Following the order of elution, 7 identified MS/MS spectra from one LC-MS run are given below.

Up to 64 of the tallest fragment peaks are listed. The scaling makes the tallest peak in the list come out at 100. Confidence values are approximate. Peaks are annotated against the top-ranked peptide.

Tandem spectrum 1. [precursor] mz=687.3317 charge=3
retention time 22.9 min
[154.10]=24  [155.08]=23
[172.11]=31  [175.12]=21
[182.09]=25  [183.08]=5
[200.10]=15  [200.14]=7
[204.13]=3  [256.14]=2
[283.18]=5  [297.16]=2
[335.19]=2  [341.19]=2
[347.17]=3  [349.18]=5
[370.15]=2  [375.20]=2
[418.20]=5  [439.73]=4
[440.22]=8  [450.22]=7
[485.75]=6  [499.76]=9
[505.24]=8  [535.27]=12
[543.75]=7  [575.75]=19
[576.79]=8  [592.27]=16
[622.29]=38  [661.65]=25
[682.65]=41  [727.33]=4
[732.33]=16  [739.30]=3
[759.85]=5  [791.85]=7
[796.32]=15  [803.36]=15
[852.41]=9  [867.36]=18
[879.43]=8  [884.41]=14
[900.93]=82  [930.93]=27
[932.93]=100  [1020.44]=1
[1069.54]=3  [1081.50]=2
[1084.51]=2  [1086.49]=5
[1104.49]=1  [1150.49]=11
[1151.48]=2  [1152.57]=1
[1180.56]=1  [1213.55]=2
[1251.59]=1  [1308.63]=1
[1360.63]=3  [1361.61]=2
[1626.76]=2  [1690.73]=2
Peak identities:
- 204.13: y(2)
- 341.19: y(3)
- 1084.51: y(9)
- 1213.55: y(10)
- 1360.63: y(11)
- 930.93: y(16)++
- 200.14: b(2)
- 803.36: b(14)++
Sequence: AKGESNIFEESQERNHGK, good

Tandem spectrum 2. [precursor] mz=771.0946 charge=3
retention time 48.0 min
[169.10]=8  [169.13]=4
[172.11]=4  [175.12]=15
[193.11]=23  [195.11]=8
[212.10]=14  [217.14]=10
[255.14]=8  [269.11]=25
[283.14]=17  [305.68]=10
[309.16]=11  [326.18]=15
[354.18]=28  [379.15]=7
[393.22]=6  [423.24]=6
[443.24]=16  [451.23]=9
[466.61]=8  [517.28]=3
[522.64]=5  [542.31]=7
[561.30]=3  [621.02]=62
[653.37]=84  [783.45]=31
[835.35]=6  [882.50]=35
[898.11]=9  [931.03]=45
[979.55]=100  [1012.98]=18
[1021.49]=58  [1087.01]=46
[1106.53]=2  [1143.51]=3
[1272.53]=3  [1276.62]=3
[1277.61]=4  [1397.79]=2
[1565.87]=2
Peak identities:
- 175.12: y(1)
- 172.11: y(3)++
- 1397.79: y(14)
- 783.45: y(16)++
- 882.50: y(18)++
- 931.03: y(19)++
- 979.55: y(20)++
- 212.10: b(3)
- 283.14: b(4)
- 354.18: b(5)
- 451.23: b(6)
- 255.14: y(2)-NH3
- 326.18: y(3)-NH3
- 423.24: a(6)
- 169.10: int PA
- 195.11: int PP
- 393.22: int PPPT
- 561.30: int PPPTPA
Sequence: GGPAAPPPTPAPPPAPVAAPTRAPR, good

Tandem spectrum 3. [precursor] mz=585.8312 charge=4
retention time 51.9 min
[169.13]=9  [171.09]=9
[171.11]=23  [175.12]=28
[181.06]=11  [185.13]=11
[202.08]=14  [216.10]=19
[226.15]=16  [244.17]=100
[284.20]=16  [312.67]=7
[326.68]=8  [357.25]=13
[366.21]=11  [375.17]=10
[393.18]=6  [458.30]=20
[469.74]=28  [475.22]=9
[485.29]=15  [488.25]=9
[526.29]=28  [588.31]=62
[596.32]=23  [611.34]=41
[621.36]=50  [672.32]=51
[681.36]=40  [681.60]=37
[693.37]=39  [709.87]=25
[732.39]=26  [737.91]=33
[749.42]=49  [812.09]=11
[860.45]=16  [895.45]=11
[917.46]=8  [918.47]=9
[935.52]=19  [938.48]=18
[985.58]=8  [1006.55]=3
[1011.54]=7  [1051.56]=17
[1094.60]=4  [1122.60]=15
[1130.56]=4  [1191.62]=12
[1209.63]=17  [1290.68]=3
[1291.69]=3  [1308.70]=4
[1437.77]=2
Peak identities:
- 244.17: y(2)
- 357.25: y(3)
- 458.30: y(4)
- 621.36: y(5)
- 749.42: y(6)
- 935.52: y(8)
- 171.11: b(2)
- 284.20: b(3)
- 611.34: b(11)++
- 226.15: y(2)-H2O
- 732.39: y(6)-NH3
- 366.21: y(6)-H2O++
- 737.91: b(14)-H2O++
- 375.17: int QYT-H2O
- 393.18: int QYT
Sequence: GIIPNKNRAEQLASVQYTLPK, firm

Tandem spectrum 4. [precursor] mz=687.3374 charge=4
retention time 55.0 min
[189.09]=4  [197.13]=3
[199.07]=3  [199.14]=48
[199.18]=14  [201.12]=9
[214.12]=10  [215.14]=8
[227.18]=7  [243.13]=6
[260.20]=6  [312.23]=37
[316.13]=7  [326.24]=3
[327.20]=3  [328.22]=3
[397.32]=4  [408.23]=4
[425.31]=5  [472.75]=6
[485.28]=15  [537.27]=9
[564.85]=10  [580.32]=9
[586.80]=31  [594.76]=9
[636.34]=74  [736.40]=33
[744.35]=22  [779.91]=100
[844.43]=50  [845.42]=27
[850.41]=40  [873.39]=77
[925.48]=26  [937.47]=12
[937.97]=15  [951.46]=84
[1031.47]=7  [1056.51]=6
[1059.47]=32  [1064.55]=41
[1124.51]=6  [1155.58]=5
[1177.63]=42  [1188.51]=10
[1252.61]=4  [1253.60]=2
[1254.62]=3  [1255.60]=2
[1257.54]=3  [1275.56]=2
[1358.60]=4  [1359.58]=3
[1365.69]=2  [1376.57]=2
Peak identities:
- 408.23: y(6)++
- 472.75: y(7)++
- 537.27: y(8)++
- 586.80: y(9)++
- 636.34: y(10)++
- 736.40: y(12)++
- 779.91: y(13)++
- 844.43: y(14)++
- 937.47: y(15)++
- 215.14: b(2)
- 744.35: b(6)
- 873.39: b(7)
- 1059.47: b(8)
- 1188.51: b(9)
- 594.76: b(9)++
- 1275.56: b(10)
- 1056.51: y(8)-NH3
- 1155.58: y(9)-NH3
- 197.13: b(2)-H2O
- 1257.54: b(10)-H2O
- 1359.58: b(11)-NH3
- 189.09: int ST
- 199.14: int VV
- 201.12: int TV
- 316.13: int EW
- 937.97: y(15)++ M+1
Sequence: LTRDEEEWESTVVVEEQEQVRR, firm

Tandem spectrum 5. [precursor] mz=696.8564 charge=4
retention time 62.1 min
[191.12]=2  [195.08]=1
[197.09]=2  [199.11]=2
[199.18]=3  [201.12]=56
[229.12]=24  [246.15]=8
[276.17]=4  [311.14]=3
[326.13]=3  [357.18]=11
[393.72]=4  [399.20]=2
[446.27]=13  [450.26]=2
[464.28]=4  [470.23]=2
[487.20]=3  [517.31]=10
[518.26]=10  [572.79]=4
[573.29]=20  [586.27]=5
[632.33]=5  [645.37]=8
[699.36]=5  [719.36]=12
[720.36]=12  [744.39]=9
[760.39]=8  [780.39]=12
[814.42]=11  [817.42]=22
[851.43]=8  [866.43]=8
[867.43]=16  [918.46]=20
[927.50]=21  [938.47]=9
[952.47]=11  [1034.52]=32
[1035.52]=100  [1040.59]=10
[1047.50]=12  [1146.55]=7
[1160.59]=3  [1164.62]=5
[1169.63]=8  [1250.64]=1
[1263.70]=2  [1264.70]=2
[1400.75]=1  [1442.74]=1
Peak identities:
- 780.39: y(7)
- 851.43: y(8)
- 952.47: y(9)
- 1164.62: y(11)
- 1263.70: y(12)
- 1400.75: y(13)
- 1035.52: b(9)
- 518.26: b(9)++
- 867.43: b(15)++
- 1034.52: y(10)-NH3
- 760.39: y(14)-H2O++
- 866.43: y(16)-H2O++
- 487.20: int PDHH
- 699.36: int PDHHVL
- 1264.70: y(12) M+1
Sequence: VKDMVSFEVPDHHVLVTASNDGFIK, good
Likely interfering peptide: AAGPDRFVLLETGDQAGITR, charge 3, m/z 696.37; its peaks: y(2) 276.17, y(4) 446.27, y(5) 517.31, y(6) 645.37, b(8) 814.42, y(8) 817.42, y(9) 918.46, b(9) 927.50, b(10) 1040.59, y(10) 1047.50, y(11) 1160.59, b(11) 1169.63

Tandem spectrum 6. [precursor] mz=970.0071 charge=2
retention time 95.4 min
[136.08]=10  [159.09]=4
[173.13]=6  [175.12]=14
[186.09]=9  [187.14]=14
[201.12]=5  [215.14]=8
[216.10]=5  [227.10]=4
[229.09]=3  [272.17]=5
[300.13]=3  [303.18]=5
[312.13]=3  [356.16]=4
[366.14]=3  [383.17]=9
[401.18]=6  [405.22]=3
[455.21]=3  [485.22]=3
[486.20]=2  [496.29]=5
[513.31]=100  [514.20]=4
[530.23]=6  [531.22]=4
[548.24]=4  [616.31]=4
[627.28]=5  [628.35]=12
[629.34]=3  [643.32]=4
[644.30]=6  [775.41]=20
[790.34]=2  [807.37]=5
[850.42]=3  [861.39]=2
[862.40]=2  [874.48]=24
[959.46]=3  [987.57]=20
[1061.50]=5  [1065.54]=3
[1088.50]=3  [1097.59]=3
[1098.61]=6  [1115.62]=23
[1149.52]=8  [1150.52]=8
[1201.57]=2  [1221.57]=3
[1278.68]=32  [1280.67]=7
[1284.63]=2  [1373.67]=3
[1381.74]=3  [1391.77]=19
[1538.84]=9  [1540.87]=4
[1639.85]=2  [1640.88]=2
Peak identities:
- 175.12: y(1)
- 303.18: y(2)
- 513.31: y(4)
- 628.35: y(5)
- 775.41: y(6)
- 874.48: y(7)
- 987.57: y(8)
- 1115.62: y(9)
- 1278.68: y(10)
- 1391.77: y(11)
- 1538.84: y(12)
- 186.09: b(2)
- 300.13: b(3)
- 401.18: b(4)
- 548.24: b(5)
- 1065.54: b(9)
- 496.29: y(4)-NH3
- 383.17: b(4)-H2O
- 530.23: b(5)-H2O
- 531.22: b(5)-NH3
- 643.32: b(6)-H2O
- 644.30: b(6)-NH3
- 807.37: b(7)-NH3
- 216.10: int NT
- 229.09: int NN
- 405.22: int LYQ
- 136.08: Y immonium
Sequence: ANNTFLYQLVFDPIQR, firm

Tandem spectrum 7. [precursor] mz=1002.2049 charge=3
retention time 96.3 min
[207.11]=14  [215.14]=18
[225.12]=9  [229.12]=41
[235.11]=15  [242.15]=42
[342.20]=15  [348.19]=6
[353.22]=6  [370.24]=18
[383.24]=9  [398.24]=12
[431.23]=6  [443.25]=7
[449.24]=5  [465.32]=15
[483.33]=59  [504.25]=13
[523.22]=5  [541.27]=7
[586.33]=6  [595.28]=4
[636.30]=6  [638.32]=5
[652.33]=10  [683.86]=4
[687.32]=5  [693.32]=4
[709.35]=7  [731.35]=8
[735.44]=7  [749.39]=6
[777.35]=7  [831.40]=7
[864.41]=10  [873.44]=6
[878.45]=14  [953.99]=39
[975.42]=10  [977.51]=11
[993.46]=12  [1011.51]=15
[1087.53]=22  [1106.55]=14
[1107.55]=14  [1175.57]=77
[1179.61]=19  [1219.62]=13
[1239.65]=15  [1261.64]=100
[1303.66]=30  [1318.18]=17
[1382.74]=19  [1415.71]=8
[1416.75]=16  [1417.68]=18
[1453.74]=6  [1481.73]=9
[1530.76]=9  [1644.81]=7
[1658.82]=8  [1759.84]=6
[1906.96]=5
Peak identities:
- 504.25: y(4)
- 777.35: y(7)
- 1175.57: y(11)
- 1303.66: y(12)
- 652.33: y(12)++
- 1416.75: y(13)
- 1261.64: y(22)++
- 1318.18: y(23)++
- 242.15: b(2)
- 370.24: b(3)
- 483.33: b(4)
- 878.45: y(16)-H2O++
- 225.12: b(2)-NH3
- 353.22: b(3)-NH3
- 465.32: b(4)-H2O
- 523.22: int PFYD
- 636.30: int PFYDL
- 749.39: int PFYDLL
Sequence: LQKLPFYDLLDELIKPTSLASDNSQR, good
Likely interfering peptide: DLLTDEPFSRQDIITLQDPTNLDKFNVSNFFHVK, charge 4, m/z 1002.51; its peaks: b(2) 229.12, b(3) 342.20, y(3) 383.24, b(4) 443.25, b(6) 687.32

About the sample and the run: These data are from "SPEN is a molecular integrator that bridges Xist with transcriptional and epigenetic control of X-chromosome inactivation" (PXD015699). Origin (species): Mus musculus. Recorded for this sample: material: nuclear extract; extract: GFP-trap immunoprecipitate. Proteolysis was carried out with trypsin. The peptide ions were fragmented by HCD; the mass spectrometer was Q Exactive HF-X.